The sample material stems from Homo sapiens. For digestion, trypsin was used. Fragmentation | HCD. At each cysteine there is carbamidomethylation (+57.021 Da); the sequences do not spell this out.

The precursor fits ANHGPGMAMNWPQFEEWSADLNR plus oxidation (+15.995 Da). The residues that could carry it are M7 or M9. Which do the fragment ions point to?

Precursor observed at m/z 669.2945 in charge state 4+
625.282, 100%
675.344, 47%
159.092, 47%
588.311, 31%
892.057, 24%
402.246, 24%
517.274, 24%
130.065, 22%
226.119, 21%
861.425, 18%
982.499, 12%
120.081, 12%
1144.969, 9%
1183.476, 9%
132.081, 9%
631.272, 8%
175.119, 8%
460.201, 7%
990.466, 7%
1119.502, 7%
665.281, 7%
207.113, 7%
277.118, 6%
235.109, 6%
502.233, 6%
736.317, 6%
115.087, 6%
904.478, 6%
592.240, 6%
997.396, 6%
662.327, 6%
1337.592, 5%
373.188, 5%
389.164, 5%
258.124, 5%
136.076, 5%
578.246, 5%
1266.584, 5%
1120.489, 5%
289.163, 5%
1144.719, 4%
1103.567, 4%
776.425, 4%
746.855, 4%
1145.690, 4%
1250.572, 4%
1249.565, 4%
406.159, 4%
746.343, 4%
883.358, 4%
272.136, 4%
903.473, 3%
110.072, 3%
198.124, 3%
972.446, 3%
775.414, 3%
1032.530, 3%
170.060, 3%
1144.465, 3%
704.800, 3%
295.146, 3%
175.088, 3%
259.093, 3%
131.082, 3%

Fits M9, not M7: b7 at 665.281 and b8 at 736.317. The site is M9, that is, ANHGPGMAM[+15.9949]NWPQFEEWSADLNR.

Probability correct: 98%
Assigned peaks: 110.072 (imm. H); 120.081 (imm. F); 159.092 (imm. W); 175.119 (y1); 198.124 (internal PQ-CO); 226.119 (internal PQ); 259.093 (internal EE); 272.136 (y2-NH3); 277.118 (internal FE); 289.163 (y2); 295.146 (a3); 373.188 (internal PQF); 402.246 (y3); 406.159 (internal FEE); 460.201 (b5-NH3); 502.233 (internal PQFE); 517.274 (y4); 588.311 (y5); 592.240 (b11²⁺); 625.282 (y10-NH3²⁺); 631.272 (internal PQFEE); 665.281 (b7); 675.344 (y6); 704.800 (b13²⁺); 736.317 (b8); 746.343 (y12²⁺); 861.425 (y7); 883.358 (b9); 892.057 (parent³⁺); 972.446 (y8-H2O); 990.466 (y8); 997.396 (b10); 1119.502 (y9); 1183.476 (b11); 1249.565 (y10-NH3); 1250.572 (y10-NH3 isotope); 1266.584 (y10); 1337.592 (parent²⁺)